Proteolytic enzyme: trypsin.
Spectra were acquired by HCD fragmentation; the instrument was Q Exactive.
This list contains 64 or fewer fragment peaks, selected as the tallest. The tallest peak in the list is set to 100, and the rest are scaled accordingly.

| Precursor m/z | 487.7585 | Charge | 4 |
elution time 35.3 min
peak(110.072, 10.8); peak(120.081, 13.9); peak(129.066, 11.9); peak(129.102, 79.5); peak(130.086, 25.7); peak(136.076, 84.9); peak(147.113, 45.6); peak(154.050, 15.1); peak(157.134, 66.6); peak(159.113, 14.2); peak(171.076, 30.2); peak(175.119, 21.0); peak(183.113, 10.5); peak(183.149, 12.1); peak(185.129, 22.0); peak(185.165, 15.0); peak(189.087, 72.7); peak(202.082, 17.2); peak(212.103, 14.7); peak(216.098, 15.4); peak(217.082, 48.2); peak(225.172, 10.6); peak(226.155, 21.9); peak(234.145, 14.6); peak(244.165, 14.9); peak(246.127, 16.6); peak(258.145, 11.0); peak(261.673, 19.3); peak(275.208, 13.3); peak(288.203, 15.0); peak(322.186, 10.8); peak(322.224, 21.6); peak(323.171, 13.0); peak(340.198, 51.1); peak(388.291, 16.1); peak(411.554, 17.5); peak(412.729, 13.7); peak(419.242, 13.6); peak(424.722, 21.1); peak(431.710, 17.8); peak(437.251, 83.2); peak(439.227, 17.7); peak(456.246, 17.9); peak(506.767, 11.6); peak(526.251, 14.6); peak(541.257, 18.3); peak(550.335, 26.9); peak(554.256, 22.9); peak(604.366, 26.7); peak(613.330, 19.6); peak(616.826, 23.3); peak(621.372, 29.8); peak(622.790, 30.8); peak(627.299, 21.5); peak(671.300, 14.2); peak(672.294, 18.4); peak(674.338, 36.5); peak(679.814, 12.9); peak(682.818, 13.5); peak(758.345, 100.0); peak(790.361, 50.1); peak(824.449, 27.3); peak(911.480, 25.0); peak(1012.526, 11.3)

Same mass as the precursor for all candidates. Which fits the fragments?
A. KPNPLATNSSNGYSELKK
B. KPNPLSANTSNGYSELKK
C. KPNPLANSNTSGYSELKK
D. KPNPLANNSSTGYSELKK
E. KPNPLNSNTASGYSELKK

KPNPLANSNTSGYSELKK, labeled C.

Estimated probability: 0.99
Peak annotations: y1-H2O (129.102) | y1-NH3 (130.086) | Imm-Y (136.076) | y1 (147.113) | b2 (226.155) | y2 (275.208) | b3-H2O (322.186) | b3-NH3 (323.171) | b3 (340.198) | y3 (388.291) | y7++ (412.729) | b4-H2O (419.242) | b4 (437.251) | y8++ (456.246) | y9++ (506.767) | b5 (550.335) | y5 (604.366) | b6 (621.372) | y7 (824.449) | y8 (911.480) | y9 (1012.526)